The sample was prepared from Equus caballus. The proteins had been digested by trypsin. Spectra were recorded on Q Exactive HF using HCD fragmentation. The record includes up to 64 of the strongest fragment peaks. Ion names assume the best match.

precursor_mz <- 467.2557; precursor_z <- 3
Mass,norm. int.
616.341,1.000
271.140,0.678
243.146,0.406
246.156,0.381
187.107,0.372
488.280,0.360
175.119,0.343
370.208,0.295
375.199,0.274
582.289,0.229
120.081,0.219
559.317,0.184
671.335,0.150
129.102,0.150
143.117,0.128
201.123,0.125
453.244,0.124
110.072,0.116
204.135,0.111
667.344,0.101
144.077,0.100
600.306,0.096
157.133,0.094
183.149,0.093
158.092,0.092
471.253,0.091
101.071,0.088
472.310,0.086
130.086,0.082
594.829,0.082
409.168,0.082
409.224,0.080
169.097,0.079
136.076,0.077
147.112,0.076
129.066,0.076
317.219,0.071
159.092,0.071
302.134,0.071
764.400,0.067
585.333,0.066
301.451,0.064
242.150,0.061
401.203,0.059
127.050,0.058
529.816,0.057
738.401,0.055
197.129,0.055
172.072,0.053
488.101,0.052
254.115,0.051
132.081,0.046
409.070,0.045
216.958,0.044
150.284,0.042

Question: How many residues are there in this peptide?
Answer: A total of 13 residues.

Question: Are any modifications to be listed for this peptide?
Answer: Reportable modification: yes; carbamidomethylation on the N-terminus.

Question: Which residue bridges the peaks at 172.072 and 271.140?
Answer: A difference of 99.068 is observed; it matches valine (V), residue mass 99.068.

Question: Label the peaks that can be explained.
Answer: 175.119 (y1+ +R); 246.156 (y2+ +A); 375.199 (y3+ +E); 488.280 (y4+ +L); 559.317 (y5+ +A); 616.341 (y6+ +G); 172.072 (b1+ +(+57.02)-N); 271.140 (b2+ +V); 370.208 (b3+ +V); 471.253 (b4+ +T); 600.306 (b5+ +E); 671.335 (b6+ +A); 158.092 (y1-NH3+); 254.115 (b2-NH3+); 453.244 (b4-H2O+); 582.289 (b5-H2O+); 144.077 (a1+); 243.146 (a2+); 101.071 (internal GA-CO); 129.066 (internal GA); 201.123 (internal VT); 242.150 (internal ALG); 302.134 (internal TEA); 401.203 (internal VTEA)

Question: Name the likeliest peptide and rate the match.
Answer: (+57.02)-NVVTEALGALEAR
Conf.: 0.90
Not ruled out: n/a

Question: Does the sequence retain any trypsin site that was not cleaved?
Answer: There are none.

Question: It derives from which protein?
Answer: Receptor expression-enhancing protein 6 (A0A3Q2HUQ2), residues 16 to 28.

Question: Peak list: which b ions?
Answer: b1, b2, b3, b4, b5 and b6.